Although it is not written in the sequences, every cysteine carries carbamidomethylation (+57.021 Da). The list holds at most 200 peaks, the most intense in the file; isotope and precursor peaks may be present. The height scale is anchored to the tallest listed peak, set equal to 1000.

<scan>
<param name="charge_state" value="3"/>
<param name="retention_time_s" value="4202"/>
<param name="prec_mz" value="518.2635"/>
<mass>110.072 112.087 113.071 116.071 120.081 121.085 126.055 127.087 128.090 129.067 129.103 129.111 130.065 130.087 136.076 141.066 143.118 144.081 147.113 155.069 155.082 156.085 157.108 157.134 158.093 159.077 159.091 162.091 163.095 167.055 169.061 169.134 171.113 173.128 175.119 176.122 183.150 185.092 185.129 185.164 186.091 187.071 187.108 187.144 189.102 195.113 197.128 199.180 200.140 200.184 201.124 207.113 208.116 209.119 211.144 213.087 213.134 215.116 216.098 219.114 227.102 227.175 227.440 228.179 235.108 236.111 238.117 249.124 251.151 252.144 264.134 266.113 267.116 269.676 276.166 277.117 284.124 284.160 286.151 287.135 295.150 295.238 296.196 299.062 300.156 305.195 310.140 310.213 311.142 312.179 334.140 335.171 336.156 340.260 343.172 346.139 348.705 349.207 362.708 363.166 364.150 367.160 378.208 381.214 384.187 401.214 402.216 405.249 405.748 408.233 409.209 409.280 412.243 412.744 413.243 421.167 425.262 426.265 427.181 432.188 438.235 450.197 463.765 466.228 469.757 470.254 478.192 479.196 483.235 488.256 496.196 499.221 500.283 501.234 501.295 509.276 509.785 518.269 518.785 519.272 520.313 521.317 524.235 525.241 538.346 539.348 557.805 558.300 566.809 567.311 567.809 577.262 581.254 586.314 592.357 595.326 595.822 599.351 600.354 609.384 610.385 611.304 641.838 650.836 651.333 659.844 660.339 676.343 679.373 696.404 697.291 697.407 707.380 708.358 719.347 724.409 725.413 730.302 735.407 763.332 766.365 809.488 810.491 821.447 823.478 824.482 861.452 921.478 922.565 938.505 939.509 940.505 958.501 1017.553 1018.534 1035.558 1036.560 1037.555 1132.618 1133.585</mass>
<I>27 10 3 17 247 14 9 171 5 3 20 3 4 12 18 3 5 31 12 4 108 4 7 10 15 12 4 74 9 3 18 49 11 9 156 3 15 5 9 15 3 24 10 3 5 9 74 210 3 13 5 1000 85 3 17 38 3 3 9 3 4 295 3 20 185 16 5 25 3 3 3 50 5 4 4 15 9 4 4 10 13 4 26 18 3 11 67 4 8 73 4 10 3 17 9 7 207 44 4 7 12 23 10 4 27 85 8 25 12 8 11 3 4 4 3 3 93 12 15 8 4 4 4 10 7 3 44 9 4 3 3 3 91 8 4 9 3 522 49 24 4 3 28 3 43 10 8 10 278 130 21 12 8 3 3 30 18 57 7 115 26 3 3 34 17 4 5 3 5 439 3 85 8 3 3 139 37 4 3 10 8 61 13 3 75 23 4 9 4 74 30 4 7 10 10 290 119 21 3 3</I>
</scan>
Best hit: SFEGPPDVDALLHR - high
Modified residues: none | Matched intensity: 58% | Bond coverage: 12 of 13 | Protein match: Corrinoid adenosyltransferase (MXAN_5941, Q1CZU5) | Residues: 46-59
Assignments: 110.072 Imm-H; 112.087 Imm-R-NH3; 120.081 Imm-F; 121.085 Imm-F 13C; 127.087 int(GP-CO); 128.090 int(GP-CO) 13C; 155.082 int(GP); 156.085 int(GP) 13C; 157.108 y1-H2O; 157.134 int(AL-CO); 158.093 y1-NH3; 159.077 int(EG-CO); 169.061 int(EG-H2O); 175.119 y1; 176.122 y1 13C; 185.092 int(PD-CO); 185.129 int(AL); 187.071 int(EG); 195.113 int(PP); 207.113 a2; 208.116 a2 13C; 209.119 a2 13C2; 213.087 int(PD); 213.134 y3^2+; 235.108 b2; 236.111 b2 13C; 249.124 int(FE-CO); 251.151 int(LH); 266.113 int(EGP-H2O); 267.116 int(EGP-H2O) 13C; 269.676 y4^2+; 277.117 int(FE); 284.124 int(EGP); 295.150 y2-NH3; 300.156 int(DAL); 305.195 y5^2+; 310.140 int(PPD); 311.142 int(PPD) 13C; 312.179 y2; 334.140 int(FEG); 336.156 a3; 346.139 b3-H2O; 362.708 y6^2+; 364.150 b3; 367.160 int(GPPD); 408.233 y3-NH3; 409.209 int(PPDV); 412.243 y7^2+; 412.744 y7^2+ 13C; 413.243 int(DALL); 421.167 b4; 425.262 y3; 426.265 y3 13C; 427.181 int(PDVD); 469.757 y8^2+; 470.254 y8^2+ 13C; 509.276 y9-H2O^2+; 524.235 int(PPDVD); 525.241 int(PPDVD) 13C; 538.346 y4; 539.348 y4 13C; 557.805 y10-H2O^2+; 558.300 y10-NH3^2+; 566.809 y10^2+; 567.311 y10^2+ 13C; 567.809 y10^2+ 13C2; 586.314 y11-H2O^2+; 592.357 y5-NH3; 595.326 y11^2+; 595.822 y11^2+ 13C; 609.384 y5; 610.385 y5 13C; 611.304 int(PDVDAL); 650.836 y12-H2O^2+; 651.333 y12-H2O^2+ 13C; 659.844 y12^2+; 707.380 y6-NH3; 724.409 y6; 725.413 y6 13C; 730.302 b7; 823.478 y7; 824.482 y7 13C; 921.478 y8-NH3; 938.505 y8; 939.509 y8 13C; 940.505 y8 13C2; 1017.553 y9-H2O; 1018.534 y9-NH3; 1035.558 y9; 1036.560 y9 13C; 1037.555 y9 13C2; 1132.618 y10
Probable co-eluting peptide: LLLPVVPER (2+, m/z 518.33): 227.175 b2; 340.260 b3; 401.214 y3; 500.283 y4; 599.351 y5; 696.404 y6; 809.488 y7

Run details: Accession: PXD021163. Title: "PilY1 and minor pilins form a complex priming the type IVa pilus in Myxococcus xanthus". organism=Myxococcus xanthus DK 1622. Experimental condition: strain: DK1622 derivative. Proteolysis was carried out with trypsin. Acquired on Q Exactive.